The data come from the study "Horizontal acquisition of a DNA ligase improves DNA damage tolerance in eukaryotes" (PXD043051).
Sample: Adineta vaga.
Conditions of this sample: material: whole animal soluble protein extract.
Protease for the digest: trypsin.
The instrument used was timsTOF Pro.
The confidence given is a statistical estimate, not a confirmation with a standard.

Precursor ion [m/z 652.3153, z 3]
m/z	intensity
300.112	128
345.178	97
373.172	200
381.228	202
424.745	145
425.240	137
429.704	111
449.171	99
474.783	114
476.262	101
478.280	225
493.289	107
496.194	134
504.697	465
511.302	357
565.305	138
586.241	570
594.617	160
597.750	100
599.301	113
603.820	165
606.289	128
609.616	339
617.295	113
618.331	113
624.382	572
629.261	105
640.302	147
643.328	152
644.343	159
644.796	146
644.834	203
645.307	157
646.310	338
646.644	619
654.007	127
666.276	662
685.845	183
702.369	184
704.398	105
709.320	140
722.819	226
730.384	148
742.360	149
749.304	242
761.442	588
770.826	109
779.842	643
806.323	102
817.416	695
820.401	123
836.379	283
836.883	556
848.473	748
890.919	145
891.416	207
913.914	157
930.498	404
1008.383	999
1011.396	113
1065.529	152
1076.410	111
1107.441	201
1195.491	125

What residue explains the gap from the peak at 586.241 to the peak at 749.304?
They sit 163.063 apart, and that matches tyrosine (Y) (residue mass 163.063).

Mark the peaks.
511.302 → y(4)
624.382 → y(5) +L
761.442 → y(6) +H
381.228 → y(6)^2+
848.473 → y(7) +S
424.745 → y(7)^2+
603.820 → y(11)^2+
586.241 → b(5)
749.304 → b(6) +Y
806.323 → b(7) +G
1008.383 → b(9) +SD
504.697 → b(9)^2+
1107.441 → b(10) +V
597.750 → b(11)^2+ +S
666.276 → b(12)^2+ +H
722.819 → b(13)^2+ +L
779.842 → b(14)^2+ +N
836.379 → b(15)^2+ +L
493.289 → y(4)-H2O
300.112 → b(2)-NH3
770.826 → b(14)-H2O^2+
646.310 → p-H2O^3+
646.644 → p-NH3^3+
478.280 → internal HLNL
836.883 → b(15)^2+ 13C

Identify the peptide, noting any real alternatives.
C[+57.0215]RPGDYGSDVSHLNLHK, almost certain, 99%

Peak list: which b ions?
b5, b6, b7, b9, b10, b11, b12, b13, b14 and b15.

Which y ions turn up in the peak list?
y4, y5, y6, y7 and y11.